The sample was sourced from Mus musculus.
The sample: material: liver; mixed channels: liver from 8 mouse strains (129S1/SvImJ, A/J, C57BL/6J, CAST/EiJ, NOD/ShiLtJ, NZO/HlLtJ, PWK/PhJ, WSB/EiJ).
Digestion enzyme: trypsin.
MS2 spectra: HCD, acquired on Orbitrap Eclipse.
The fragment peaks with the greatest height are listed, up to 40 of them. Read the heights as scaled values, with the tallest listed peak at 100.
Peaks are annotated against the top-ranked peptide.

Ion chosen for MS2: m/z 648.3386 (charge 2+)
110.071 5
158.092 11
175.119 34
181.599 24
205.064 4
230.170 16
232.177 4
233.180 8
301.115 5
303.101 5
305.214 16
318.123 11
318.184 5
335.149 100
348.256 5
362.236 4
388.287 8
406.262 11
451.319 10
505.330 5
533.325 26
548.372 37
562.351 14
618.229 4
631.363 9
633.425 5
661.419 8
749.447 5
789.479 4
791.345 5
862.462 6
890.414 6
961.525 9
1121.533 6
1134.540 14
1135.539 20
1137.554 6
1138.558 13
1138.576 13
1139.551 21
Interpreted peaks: {"y1-NH3": 158.09, "y1": 175.12, "internal-QGD": 301.12, "cleaved tag": 305.21, "y2-NH3": 318.12, "y2": 335.15, "b1": 406.26, "b2": 505.33, "b3": 562.35, "y5-NH3": 618.23, "a4": 633.43, "b4": 661.42, "b5": 789.48, "y7": 791.35, "y8": 890.41, "b7": 961.53}
Sequence: (tmtpro)-TVGVQGDC(cam)R, high, 99%
Chemical formula: C46[13C]7H91N15[15N]2O18S | Theoretical neutral mass: 1294.6624 Da | Mass error: +0.2 ppm | Explained intensity: 47% | Cleavages seen: 7 of 8 | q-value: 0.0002 | Measured neutral mass: 1294.663 Da | Order not fixed by the main ion series: G6-D7